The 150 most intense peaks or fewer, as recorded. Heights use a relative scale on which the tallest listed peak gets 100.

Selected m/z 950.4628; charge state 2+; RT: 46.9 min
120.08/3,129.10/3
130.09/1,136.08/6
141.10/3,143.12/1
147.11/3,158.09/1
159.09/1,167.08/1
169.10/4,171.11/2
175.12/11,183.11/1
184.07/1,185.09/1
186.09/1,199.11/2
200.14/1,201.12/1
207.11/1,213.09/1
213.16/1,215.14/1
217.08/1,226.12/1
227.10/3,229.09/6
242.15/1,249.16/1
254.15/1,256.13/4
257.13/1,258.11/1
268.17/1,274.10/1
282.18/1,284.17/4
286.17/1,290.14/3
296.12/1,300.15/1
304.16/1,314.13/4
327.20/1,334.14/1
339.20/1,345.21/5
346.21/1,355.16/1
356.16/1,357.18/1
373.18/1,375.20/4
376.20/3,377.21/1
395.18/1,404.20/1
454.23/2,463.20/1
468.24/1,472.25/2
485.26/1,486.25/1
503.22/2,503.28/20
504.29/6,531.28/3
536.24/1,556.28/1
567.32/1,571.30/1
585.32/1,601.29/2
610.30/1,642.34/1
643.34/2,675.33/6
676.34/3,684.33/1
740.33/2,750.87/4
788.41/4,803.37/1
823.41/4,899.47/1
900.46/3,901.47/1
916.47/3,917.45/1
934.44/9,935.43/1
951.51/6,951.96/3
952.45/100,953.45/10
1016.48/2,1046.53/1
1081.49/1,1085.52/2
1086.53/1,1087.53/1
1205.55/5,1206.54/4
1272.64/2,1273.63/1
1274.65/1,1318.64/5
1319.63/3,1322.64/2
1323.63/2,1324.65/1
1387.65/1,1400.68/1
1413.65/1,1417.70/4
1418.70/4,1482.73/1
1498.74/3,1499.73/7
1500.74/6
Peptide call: APSFPESVADGTVATWHK
Assignment confidence: 85%
Formula: C86H126N22O27 | Calculated mass: 1898.9163 Da | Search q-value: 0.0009 | Observed mass: 1898.911 Da
Matched peaks:
mz,ion
120.08,imm F
129.10,y1-18
130.09,y1-17
141.10,a2
147.11,y1
159.09,imm W
169.10,b2
256.13,b3
257.13,b3 iso1
284.17,y2
571.30,y4
642.34,y5
899.47,y8
1400.68,y13

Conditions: The peptides come from proteins digested with trypsin. Fragmentation: HCD; instrument: Q Exactive Plus.